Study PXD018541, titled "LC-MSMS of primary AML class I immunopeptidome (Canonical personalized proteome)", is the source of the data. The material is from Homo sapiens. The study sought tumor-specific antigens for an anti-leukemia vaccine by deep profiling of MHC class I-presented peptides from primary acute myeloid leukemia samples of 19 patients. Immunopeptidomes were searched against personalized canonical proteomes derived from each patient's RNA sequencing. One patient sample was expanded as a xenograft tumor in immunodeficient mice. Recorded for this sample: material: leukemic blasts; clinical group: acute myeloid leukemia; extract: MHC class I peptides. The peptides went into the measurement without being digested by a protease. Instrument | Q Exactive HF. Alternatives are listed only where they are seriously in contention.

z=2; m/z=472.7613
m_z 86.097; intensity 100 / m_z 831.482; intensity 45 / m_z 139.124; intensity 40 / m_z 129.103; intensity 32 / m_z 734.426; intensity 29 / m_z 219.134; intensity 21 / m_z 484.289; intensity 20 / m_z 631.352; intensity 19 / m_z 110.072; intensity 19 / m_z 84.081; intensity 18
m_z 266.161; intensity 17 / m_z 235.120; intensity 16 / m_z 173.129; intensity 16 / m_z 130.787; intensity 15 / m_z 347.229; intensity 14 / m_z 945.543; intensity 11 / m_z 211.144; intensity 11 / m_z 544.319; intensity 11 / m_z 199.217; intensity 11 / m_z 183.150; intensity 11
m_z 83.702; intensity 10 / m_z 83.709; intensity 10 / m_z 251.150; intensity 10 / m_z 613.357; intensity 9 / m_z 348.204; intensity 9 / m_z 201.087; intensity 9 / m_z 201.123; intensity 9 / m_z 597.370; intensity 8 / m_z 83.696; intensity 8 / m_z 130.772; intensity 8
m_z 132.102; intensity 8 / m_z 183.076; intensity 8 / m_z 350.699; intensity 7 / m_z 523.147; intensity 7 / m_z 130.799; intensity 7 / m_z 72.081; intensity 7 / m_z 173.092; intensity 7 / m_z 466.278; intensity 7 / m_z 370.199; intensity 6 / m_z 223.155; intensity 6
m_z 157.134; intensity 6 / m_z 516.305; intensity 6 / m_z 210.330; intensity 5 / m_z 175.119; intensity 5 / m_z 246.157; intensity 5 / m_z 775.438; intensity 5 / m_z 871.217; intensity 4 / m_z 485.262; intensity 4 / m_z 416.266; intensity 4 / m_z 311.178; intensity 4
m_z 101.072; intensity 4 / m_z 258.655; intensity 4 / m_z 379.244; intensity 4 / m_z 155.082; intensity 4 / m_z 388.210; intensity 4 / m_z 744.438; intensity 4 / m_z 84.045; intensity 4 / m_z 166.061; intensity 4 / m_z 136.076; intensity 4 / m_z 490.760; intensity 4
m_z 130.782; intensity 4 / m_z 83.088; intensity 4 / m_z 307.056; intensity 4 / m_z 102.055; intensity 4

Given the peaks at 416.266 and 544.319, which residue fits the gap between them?
The residue mass of glutamine (Q) is 128.059, which matches the gap of 128.053.

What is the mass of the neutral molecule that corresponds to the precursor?
From (m/z − 1.00728) × 2 we get 943.508 Da.

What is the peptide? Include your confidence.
{"EALSQAVAR": 0.98}

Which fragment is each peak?
72.081 = Imm-V | 84.045 = Imm-E-H2O | 86.097 = Imm-L/I | 101.072 = Imm-Q | 102.055 = a1 | 173.092 = a2 | 175.119 = y1 | 183.076 = b2-H2O | 201.087 = b2 | 246.157 = y2 | 416.266 = y4 | 544.319 = y5 | 631.352 = y6 | 744.438 = y7

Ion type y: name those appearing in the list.
y1, y2, y4, y5, y6 and y7.